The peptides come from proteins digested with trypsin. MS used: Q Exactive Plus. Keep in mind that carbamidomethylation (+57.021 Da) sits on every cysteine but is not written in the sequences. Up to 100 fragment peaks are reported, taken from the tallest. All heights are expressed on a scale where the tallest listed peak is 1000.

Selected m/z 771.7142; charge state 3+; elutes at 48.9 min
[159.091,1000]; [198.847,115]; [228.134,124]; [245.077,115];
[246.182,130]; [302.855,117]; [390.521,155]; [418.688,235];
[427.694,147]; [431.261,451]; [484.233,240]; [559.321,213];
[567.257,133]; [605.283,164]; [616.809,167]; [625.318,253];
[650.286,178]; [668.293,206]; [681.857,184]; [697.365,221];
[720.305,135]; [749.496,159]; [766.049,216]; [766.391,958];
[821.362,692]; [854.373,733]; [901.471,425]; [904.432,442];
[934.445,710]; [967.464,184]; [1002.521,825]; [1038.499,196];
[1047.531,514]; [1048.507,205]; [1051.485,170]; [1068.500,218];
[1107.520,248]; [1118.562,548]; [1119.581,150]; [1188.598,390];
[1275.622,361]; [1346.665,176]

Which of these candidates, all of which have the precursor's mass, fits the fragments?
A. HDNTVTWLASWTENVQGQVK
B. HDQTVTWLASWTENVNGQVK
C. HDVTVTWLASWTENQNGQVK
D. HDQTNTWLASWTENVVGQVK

Chosen: A (HDNTVTWLASWTENVQGQVK).

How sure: 0.99
Marked peaks: 159.091 [imm(W)], 228.134 [VQ internal], 246.182 [y2], 418.688 [b7-H2O^2+], 427.694 [b7^2+], 431.261 [y4], 484.233 [b8^2+], 559.321 [y5], 567.257 [b5], 650.286 [b6-H2O], 668.293 [b6], 766.049 [prec-NH3^3+], 854.373 [b7], 901.471 [y8], 967.464 [b8], 1002.521 [y9], 1038.499 [b9], 1107.520 [b10-H2O], 1188.598 [y10], 1275.622 [y11], 1346.665 [y12]